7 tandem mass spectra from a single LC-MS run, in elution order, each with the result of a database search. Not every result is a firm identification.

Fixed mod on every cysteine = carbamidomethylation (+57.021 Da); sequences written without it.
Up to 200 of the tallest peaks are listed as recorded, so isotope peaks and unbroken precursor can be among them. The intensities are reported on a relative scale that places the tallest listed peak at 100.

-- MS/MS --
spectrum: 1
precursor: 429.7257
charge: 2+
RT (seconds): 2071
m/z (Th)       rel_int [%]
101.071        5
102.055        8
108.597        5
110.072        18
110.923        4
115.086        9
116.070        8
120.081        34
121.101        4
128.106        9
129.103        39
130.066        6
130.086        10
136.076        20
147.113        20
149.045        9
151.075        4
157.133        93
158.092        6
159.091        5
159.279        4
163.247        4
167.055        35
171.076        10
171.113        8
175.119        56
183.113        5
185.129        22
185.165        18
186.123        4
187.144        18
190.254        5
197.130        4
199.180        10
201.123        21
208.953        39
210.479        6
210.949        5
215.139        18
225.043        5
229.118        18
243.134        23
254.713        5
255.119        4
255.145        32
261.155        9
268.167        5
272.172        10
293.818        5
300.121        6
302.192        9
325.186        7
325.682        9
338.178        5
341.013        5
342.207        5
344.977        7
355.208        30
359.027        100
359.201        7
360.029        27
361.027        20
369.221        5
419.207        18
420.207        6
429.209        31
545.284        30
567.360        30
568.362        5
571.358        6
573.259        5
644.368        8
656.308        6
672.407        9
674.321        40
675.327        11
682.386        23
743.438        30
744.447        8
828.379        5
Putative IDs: {"ALEWSPR": "90%"}
Modified residues: none; Molecular formula: C39H59N11O11; Precursor mass error: -3.1 ppm; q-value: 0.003; Taxon: Phaeodactylum tricornutum
Annotated peaks:
| m/z | ion |
|---|---|
| 175.119 | y(1) |
| 272.172 | y(2) |
| 359.201 | y(3) |
| 545.284 | y(4) |
| 674.321 | y(5) |
| 185.129 | b(2) |
| 158.092 | y(1)-NH3 |
| 255.145 | y(2)-NH3 |
| 656.308 | y(5)-H2O |
| 157.133 | a(2) |
| 102.055 | E immonium |
| 159.091 | W immonium |
| 675.327 | y(5) isotope |

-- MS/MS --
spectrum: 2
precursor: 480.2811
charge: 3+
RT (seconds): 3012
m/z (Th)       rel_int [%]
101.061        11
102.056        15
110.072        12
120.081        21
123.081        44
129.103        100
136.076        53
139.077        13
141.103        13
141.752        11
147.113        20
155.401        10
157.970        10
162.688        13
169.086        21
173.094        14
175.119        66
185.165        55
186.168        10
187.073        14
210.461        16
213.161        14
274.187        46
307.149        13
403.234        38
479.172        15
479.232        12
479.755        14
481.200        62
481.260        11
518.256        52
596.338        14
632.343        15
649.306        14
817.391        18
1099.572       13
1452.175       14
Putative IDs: {"VIKPALGELDEVR": "90%"}
Modified residues: none; Molecular formula: C64H111N17O20; Precursor mass error: +1.6 ppm; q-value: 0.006; Taxon: Phaeodactylum tricornutum
Annotated peaks:
| m/z | ion |
|---|---|
| 175.119 | y(1) |
| 274.187 | y(2) |
| 403.234 | y(3) |
| 518.256 | y(4) |
| 817.391 | y(7) |
| 213.161 | b(2) |
| 185.165 | a(2) |
| 102.056 | E immonium |
| 186.168 | a(2) isotope |

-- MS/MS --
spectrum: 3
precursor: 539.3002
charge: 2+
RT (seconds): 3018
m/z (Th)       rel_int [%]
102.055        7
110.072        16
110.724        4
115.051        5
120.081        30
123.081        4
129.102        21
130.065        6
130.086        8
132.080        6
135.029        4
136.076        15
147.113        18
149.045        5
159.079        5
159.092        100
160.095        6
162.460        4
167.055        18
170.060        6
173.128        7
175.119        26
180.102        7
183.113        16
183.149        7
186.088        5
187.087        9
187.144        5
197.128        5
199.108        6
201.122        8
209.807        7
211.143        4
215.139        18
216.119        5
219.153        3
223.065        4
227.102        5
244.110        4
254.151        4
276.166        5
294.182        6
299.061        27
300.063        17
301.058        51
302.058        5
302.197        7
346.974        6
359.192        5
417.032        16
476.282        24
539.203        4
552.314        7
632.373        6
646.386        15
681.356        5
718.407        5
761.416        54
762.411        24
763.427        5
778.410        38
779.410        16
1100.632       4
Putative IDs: {"VTVPELTYR": "85%", "another sequence or form": "15%"}
Modified residues: none; Molecular formula: C49H80N12O15; Precursor mass error: -0.7 ppm; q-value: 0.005; Taxon: Phaeodactylum tricornutum
Annotated peaks:
| m/z | ion |
|---|---|
| 175.119 | y(1) |
| 552.314 | y(4) |
| 681.356 | y(5) |
| 778.410 | y(6) |
| 201.122 | b(2) |
| 183.113 | b(2)-H2O |
| 173.128 | a(2) |
| 102.055 | E immonium |
| 136.076 | Y immonium |
| 779.410 | y(6) isotope |

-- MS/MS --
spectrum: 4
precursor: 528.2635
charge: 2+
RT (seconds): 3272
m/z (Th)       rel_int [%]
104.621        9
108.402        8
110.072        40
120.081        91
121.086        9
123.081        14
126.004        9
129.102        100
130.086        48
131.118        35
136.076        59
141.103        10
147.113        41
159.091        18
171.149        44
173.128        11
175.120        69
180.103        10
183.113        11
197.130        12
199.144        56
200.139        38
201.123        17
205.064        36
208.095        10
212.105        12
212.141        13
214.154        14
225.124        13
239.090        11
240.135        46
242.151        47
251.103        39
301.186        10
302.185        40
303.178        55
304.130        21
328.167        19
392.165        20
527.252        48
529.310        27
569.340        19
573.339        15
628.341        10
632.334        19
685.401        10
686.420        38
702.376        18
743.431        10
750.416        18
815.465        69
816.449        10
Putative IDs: none found

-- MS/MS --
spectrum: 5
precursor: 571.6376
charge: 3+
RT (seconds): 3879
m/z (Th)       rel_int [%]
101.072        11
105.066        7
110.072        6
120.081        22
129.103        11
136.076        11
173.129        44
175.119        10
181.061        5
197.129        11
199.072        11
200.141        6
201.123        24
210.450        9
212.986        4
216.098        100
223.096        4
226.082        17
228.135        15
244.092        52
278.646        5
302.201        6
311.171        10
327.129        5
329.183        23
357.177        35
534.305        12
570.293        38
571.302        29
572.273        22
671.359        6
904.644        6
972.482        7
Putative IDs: {"TVEAQVLDSVHPYVR": "85%", "another sequence or form": "15%"}
Modified residues: none; Molecular formula: C76H121N21O24; Precursor mass error: +1.0 ppm; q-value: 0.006; Taxon: Phaeodactylum tricornutum
Annotated peaks:
| m/z | ion |
|---|---|
| 175.119 | y(1) |
| 534.305 | y(4) |
| 671.359 | y(5) |
| 972.482 | y(8) |
| 201.123 | b(2) |
| 173.129 | a(2) |
| 101.072 | Q immonium |
| 110.072 | H immonium |
| 136.076 | Y immonium |

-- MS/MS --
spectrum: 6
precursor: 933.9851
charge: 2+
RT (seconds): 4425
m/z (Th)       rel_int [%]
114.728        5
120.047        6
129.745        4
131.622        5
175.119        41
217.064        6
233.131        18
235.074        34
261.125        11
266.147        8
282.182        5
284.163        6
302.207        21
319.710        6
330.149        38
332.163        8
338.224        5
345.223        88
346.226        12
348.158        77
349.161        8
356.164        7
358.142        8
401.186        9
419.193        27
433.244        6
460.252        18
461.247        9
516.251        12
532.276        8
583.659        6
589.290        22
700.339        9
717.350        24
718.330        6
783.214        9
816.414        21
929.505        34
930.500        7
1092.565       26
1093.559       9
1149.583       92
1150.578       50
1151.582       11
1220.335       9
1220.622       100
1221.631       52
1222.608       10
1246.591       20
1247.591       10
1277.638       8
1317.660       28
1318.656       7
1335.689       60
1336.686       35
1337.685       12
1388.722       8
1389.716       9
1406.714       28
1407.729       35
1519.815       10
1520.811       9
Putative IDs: no reliable match

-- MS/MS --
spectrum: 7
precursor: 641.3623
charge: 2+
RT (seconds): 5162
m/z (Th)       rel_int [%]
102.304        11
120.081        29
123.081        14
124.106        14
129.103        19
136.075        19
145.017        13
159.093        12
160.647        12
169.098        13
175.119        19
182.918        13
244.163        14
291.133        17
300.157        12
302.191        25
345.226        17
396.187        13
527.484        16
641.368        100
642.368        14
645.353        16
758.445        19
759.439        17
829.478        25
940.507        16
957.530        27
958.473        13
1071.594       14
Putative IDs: {"NPLQALELVER": "98%"}
Modified residues: none; Molecular formula: C56H96N16O18; Precursor mass error: +0.9 ppm; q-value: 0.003; Taxon: Phaeodactylum tricornutum
Annotated peaks:
| m/z | ion |
|---|---|
| 175.119 | y(1) |
| 645.353 | y(5) |
| 758.445 | y(6) |
| 829.478 | y(7) |
| 957.530 | y(8) |
| 940.507 | y(8)-NH3 |

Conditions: Biological source: Phaeodactylum tricornutum. The study provides a reference proteome of the model diatom Phaeodactylum tricornutum under nitrogen shortage. Cells were grown for 7 days in triplicate flasks in nitrogen-rich (10N10P) or nitrate-free (00N10P) artificial seawater medium, and proteomes were compared by label-free quantitative proteomics. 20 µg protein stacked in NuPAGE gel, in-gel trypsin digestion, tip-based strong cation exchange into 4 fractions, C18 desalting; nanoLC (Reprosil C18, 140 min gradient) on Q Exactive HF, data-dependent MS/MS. Sample details: strain: Pt1 CCMP2561; material: cells; time: 7 days. The digesting enzyme was trypsin. Fragmentation: HCD; instrument: Q Exactive HF.